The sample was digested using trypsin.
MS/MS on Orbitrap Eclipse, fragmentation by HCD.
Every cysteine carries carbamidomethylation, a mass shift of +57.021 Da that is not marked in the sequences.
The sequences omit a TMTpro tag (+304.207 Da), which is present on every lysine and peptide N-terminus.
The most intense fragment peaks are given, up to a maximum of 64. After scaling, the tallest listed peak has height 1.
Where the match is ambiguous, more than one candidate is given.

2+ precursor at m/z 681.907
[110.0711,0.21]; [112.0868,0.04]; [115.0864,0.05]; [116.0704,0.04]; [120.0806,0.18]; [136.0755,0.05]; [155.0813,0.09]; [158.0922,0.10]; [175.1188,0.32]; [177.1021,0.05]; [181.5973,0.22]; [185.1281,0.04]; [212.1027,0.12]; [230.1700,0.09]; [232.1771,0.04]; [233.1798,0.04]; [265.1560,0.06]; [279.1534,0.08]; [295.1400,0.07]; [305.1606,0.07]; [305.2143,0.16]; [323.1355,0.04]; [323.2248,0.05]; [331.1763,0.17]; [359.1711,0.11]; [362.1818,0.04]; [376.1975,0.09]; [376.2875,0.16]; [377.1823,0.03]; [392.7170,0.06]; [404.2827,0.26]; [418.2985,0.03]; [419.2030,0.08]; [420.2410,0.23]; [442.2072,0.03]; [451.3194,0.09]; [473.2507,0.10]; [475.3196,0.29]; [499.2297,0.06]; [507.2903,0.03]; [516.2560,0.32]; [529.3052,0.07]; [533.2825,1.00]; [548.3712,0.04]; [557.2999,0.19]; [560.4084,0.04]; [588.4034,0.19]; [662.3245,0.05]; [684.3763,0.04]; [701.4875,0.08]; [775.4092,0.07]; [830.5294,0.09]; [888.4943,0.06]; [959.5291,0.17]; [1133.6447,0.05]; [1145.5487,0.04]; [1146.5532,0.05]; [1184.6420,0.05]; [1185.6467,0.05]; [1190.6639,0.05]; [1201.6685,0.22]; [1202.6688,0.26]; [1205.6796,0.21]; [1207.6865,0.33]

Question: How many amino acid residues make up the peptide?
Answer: The peptide has 10 residues.

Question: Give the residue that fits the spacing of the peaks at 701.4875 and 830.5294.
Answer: Here the gap is 129.0419, a match for glutamate (E) with its residue mass of 129.0426.

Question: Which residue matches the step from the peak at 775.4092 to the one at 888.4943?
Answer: A gap of 113.0851 fits leucine or isoleucine (L/I), residue mass 113.0841.

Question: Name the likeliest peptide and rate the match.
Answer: VAIIEPGGFR
Assignment confidence: 0.99

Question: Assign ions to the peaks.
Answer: 112.0868 = R-NH3 immonium | 120.0806 = F immonium | 155.0813 = int. PG | 158.0922 = y1-NH3 | 175.1188 = y1 | 185.1281 = int. AI | 212.1027 = int. PGG | 305.1606 = y2-NH3 | 305.2143 = whole tag | 359.1711 = int. PGGF | 362.1818 = y3-NH3 | 376.2875 = a1 | 404.2827 = b1 | 419.2030 = y4-NH3 | 475.3196 = b2 | 516.2560 = y5-NH3 | 533.2825 = y5 | 560.4084 = a3 | 588.4034 = b3 | 662.3245 = y6 | 701.4875 = b4 | 775.4092 = y7 | 830.5294 = b5 | 888.4943 = y8 | 959.5291 = y9

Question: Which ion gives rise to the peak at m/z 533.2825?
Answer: The peak at m/z 533.2825 belongs to y5, i.e. the last 5 residues (PGGFR), charge 1+.